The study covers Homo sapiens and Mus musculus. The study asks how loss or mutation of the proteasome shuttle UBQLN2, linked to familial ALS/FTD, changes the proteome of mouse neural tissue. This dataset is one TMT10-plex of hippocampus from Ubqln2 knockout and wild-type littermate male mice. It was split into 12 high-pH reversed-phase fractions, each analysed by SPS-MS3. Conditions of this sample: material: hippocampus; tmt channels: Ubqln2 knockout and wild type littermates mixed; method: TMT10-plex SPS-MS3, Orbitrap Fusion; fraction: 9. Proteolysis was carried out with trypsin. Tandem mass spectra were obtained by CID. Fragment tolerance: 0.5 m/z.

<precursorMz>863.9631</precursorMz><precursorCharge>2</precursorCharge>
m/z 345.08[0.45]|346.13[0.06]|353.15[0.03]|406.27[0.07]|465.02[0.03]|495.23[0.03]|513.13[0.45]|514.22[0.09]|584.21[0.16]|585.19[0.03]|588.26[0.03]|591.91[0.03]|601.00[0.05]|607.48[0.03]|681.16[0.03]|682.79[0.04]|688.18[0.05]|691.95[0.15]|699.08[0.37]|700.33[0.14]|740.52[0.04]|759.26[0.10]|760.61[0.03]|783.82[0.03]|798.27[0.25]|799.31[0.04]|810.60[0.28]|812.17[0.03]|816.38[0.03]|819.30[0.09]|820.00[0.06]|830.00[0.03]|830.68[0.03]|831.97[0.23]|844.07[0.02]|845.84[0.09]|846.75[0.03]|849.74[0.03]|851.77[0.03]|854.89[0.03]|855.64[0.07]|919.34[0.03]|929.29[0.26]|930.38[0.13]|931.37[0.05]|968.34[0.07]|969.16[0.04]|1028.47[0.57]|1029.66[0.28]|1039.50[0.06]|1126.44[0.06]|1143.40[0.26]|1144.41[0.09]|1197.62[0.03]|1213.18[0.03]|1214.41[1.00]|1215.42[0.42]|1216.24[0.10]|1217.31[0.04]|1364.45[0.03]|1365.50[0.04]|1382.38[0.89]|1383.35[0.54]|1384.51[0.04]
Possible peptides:
  (tmt)-QTAASAGLVDAPAPSAA, confident
PTMs: a TMT 6/10/11-plex tag on the N-terminus
Chemical formula: C71[13C]4H124N19[15N]O26
Monoisotopic mass: 1725.9100 Da
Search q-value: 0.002
Species: Mus musculus
Cleavage: one end was not made by the enzyme
Residues whose order the peaks leave open: Q1-S5, P12-A13, P14-A17
Interpreted peaks:
| m/z | ion |
|---|---|
| 345.08 | y4 |
| 495.23 | y6-H2O |
| 513.13 | y6 |
| 514.22 | y6+i |
| 584.21 | y7 or b4-NH3 |
| 681.16 | y8-H2O |
| 688.18 | b5 |
| 699.08 | y8 |
| 759.26 | b6 |
| 798.27 | y9 or b7-H2O |
| 816.38 | b7 |
| 854.89 | precursor-H2O²⁺ |
| 929.29 | b8 |
| 930.38 | b8+i |
| 968.34 | y11 |
| 969.16 | y11+i |
| 1028.47 | b9 |
| 1029.66 | b9+i |
| 1039.50 | y12 |
| 1143.40 | b10 |
| 1144.41 | b10+i |
| 1214.41 | b11 |
| 1215.42 | b11+i |
| 1364.45 | b13-H2O |
| 1365.50 | b13-NH3 |
| 1382.38 | b13 |
| 1383.35 | b13+i |